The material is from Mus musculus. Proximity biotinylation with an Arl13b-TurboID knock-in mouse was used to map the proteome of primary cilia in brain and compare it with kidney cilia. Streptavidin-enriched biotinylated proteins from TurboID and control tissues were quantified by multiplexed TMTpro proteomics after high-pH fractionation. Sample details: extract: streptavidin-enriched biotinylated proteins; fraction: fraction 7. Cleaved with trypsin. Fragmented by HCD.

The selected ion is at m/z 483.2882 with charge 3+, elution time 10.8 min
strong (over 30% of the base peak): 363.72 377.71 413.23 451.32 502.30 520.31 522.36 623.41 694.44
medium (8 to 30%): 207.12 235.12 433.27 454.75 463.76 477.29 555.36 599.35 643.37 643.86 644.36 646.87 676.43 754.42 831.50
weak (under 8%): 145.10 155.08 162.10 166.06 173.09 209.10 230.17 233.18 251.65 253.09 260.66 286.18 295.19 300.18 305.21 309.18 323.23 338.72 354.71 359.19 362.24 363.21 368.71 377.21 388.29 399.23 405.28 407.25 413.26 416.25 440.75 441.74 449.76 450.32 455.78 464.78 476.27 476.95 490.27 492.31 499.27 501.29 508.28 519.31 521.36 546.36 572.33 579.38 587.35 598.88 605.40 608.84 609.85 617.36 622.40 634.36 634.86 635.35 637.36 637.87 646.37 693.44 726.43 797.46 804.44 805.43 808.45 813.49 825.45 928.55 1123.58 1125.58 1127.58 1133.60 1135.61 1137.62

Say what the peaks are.
- y1 +K(+304.21), 451.32
- y2 +A, 522.36
- y3 +T, 623.41
- y4 +A, 694.44
- y5 +H, 831.50
- y5^2, 416.25
- y6 +P, 928.55
- y6^2, 464.78
- b1 +(+304.21)-G, 362.24
- b2 +A, 433.27
- b3 +S, 520.31
- b4 +P, 617.36
- b5 +H, 754.42
- b5^2, 377.71
- b6 +A, 825.45
- b6^2, 413.23
- b7^2 +T, 463.76
- b8^2 +A, 499.27
- y3-H2O, 605.40
- y4-H2O, 676.43
- y4-H2O^2, 338.72
- y5-H2O, 813.49
- y5-H2O^2, 407.25
- y6-H2O^2, 455.78
- b3-H2O, 502.30
- b4-H2O, 599.35
- b5-H2O^2, 368.71
- b7-H2O^2, 454.75
- b8-H2O^2, 490.27
- a2, 405.28
- a3, 492.31
- a5, 726.43
- a6, 797.46
- parent-H2O^3, 477.29
- int AT-CO, 145.10
- int AT-H2O, 155.08
- int AT, 173.09
- int PH-CO, 207.12
- int HA, 209.10
- int PH, 235.12
- whole tag, 305.21

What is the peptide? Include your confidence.
(+304.21)-GASPHATAK(+304.21) (prob. 99%)

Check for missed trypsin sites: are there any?
No, none.

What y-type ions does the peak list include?
y1, y2, y3, y4, y5 and y6.

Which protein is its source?
Ankyrin-2 (Ank2, Q8C8R3), residues 619 to 627.